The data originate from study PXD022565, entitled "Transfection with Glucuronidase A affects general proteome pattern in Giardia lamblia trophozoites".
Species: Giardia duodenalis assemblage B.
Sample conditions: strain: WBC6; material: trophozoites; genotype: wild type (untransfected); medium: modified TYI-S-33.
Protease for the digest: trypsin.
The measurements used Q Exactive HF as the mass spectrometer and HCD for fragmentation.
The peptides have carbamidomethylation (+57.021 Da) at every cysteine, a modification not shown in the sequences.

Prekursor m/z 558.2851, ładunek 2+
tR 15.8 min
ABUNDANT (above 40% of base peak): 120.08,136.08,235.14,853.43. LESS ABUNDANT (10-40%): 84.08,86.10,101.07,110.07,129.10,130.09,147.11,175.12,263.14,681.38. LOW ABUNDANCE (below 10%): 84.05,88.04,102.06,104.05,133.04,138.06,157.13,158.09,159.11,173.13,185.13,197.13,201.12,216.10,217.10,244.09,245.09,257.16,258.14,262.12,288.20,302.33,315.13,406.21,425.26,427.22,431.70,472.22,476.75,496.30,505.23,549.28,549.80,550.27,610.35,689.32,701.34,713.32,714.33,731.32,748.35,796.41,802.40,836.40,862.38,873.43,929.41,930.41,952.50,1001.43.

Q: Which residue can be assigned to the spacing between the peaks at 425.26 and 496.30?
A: That is a gap of 71.04, so it matches alanine (A) (residue mass 71.04).

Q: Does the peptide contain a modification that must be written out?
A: No, none.

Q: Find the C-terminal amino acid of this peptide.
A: Arginine (R)

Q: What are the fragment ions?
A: 175.12 [y(1) +R] | 288.20 [y(2) +I] | 425.26 [y(3) +H] | 496.30 [y(4) +A] | 610.35 [y(5) +N] | 681.38 [y(6) +A] | 796.41 [y(7) +D] | 853.43 [y(8) +G] | 427.22 [y(8)^2] | 952.50 [y(9) +V] | 476.75 [y(9)^2] | 263.14 [b(2) +YV] | 158.09 [y(1)-NH3] | 836.40 [y(8)-NH3] | 235.14 [a(2)] | 549.28 [parent-H2O^2] | 244.09 [internal GDA] | 86.10 [Imm-L/I] | 88.04 [Imm-D] | 110.07 [Imm-H] | 136.08 [Imm-Y]

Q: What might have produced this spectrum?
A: YVGDANAHIR
Match confidence: near certain

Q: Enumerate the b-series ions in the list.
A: b2.